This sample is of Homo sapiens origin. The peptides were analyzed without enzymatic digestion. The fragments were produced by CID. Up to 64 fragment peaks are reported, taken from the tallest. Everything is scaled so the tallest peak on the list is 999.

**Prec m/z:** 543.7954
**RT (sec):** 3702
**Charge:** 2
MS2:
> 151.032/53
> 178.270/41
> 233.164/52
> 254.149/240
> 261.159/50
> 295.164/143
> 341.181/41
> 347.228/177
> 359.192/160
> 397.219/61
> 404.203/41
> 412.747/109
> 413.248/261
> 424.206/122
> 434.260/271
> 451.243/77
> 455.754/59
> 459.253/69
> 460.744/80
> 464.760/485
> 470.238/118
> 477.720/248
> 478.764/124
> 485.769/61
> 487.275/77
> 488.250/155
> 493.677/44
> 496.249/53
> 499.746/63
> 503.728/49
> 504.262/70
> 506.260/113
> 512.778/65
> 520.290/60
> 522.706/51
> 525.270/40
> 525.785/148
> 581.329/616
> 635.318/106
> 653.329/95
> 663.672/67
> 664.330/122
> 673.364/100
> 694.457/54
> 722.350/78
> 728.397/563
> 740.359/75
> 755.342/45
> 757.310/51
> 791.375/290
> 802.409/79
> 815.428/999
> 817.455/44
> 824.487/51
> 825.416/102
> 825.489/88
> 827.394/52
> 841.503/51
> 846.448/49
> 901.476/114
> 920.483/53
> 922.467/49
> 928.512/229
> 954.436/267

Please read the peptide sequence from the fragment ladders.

Precursor (2+) at m/z 543.7954: neutral mass 1085.576 Da.

In the y series, reading runs from the C-terminus and begins at water plus a proton (19.018):
y(n) 347.228: +328.210 = a gap of unknown composition
y(n) 434.260: +87.032 = S
y(n) 581.329: +147.069 = F
y(n) 728.397: +147.068 = F
y(n) 815.428: +87.031 = S
y(n) 928.512: +113.084 = L/I
Intact peptide (MH+) less the final y ion: 158.07 = possibly A + S, or G + T

b series from the N-terminal end, starting value H+ (1.007):
b(n) 359.192: +358.185 = a gap of unknown composition
b(n) 506.260: +147.068 = F
b(n) 653.329: +147.069 = F
b(n) 740.359: +87.030 = S
b(n) 827.394: +87.035 = S
Step from the final b ion to the whole peptide (MH+ - H2O): 241.18 = possibly K + L/I

Sequence with mass gaps: [158.07 Da]LSFFSS[241.18 Da]. Each L may be isoleucine.

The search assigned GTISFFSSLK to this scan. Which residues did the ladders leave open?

- GT: calculated 158.069, observed 158.07
- LK: calculated 241.179, observed 241.18
Whole peptide: calculated 1085.576 Da, measured 1085.576.

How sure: 99%
Fragment assignments: 254.15 b3-H2O, 341.18 b4-H2O, 347.23 y3, 359.19 b4, 434.26 y4, 455.75 y8-H2O^2, 464.76 y8^2, 488.25 b5-H2O, 506.26 b5, 581.33 y5, 635.32 b6-H2O, 653.33 b6, 722.35 b7-H2O, 728.40 y6, 740.36 b7, 815.43 y7, 827.39 b8, 922.47 b9-H2O, 928.51 y8